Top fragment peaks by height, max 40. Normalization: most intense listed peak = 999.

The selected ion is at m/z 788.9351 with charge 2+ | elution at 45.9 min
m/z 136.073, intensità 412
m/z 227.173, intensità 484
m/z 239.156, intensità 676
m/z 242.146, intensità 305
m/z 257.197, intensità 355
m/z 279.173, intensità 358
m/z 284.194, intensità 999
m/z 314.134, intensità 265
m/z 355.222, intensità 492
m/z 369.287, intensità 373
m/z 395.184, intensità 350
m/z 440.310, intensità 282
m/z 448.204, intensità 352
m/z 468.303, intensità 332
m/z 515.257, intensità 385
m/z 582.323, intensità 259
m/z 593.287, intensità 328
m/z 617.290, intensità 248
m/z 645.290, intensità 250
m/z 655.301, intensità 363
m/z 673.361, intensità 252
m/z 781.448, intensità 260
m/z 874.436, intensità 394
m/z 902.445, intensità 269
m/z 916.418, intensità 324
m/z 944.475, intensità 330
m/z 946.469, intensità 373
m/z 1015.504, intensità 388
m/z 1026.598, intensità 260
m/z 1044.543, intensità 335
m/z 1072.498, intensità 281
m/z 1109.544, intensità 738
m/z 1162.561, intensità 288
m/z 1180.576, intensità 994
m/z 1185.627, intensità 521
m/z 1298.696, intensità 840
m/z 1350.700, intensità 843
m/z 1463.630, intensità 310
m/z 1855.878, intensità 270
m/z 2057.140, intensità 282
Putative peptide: ILGLAYAMAHTGVIF (prob. 0.99)
Mods: none
Elemental formula: C75H117N17O18S
Error: +4.6 ppm
Cleavages seen: 7 of 14
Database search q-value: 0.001
Protein's organism: Homo sapiens
Observed mass: 1575.856 Da
Residues the ladder does not order: A7-A9, H10-V13, I14-F15
Fragment assignments:
ion	m/z
y2	279.17
y6	673.36
y9	946.47
y10	1109.54
y11	1180.58
y13	1350.70
b2	227.17
b3	284.19
b5	468.30
b13	1298.70
y11-H2O	1162.56
internal GLA	242.15
immonium Y	136.07

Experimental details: Sample origin: Homo sapiens. The sample: run type: fraction series; strain: IHW09013; material: HLA-homozygous B lymphoblastoid cells; medium: RPMI with 15% fetal bovine serum and sodium pyruvate; extract: HLA-DQ-bound peptides (SPVL3 antibody affinity eluate); fraction: RP-HPLC fraction 28. Was there a digestion step? No, the peptides were measured without protease treatment. The instrument used was TripleTOF 5600.